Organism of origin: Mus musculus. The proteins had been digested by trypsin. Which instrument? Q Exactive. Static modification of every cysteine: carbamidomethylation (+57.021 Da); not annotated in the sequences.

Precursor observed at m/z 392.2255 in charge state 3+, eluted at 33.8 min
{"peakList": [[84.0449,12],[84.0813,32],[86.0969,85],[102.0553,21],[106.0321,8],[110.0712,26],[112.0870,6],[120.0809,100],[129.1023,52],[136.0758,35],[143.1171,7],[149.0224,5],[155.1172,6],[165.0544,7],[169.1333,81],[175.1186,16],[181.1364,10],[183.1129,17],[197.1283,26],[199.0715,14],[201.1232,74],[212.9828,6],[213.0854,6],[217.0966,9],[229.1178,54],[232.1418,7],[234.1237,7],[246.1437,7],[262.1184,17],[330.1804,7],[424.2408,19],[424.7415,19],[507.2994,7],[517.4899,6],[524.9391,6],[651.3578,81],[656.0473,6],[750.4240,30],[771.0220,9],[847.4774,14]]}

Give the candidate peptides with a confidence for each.
VEVPVGSFKGR
Match confidence: confident, 99%

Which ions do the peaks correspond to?
175.1186  y1
232.1418  y2
507.2994  y4
651.3578  y6
750.4240  y7
847.4774  y8
424.2408  y8++
229.1178  b2
201.1232  a2
169.1333  VP-CO internal
197.1283  VP internal
84.0449  imm(E-H2O)
84.0813  imm(K-NH3)
102.0553  imm(E)
112.0870  imm(R-NH3)
120.0809  imm(F)
424.7415  y8++ isotope

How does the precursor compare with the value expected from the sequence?
The calculated value is m/z 392.2241, and the resulting error is +3.5 ppm.